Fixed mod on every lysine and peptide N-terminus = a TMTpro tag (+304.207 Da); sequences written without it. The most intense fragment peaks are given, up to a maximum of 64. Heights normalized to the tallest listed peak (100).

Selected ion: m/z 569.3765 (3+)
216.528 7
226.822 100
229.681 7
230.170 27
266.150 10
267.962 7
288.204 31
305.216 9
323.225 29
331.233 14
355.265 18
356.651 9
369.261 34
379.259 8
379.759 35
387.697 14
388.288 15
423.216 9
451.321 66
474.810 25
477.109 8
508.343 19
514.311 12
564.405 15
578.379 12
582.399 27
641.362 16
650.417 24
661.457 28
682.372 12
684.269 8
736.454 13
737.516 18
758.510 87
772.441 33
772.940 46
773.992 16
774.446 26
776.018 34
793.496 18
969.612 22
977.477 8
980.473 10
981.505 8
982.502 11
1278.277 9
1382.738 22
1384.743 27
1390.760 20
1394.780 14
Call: KPNPPIK, probability 99%
Modified residues: only the fixed ones | Formula: C61[13C]21H139N13[15N]6O18 | Monoisotopic mass: 1705.1072 Da | Precursor mass error: +0.3 ppm | Intensity explained: 32% | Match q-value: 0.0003 | Observed mass: 1705.108 Da
Peak labels: 758.510: y4+ | 451.321: y1+ | 379.759: y4++ | 369.261: b1++ | 661.457: y3+ | 474.810: b3++ | 969.612: y6+ | 737.516: b1+ | 564.405: y2+ | 331.233: y3++ | 305.216: tag ion

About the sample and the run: Protein cleavage by trypsin. Recorded on Orbitrap Fusion Lumos.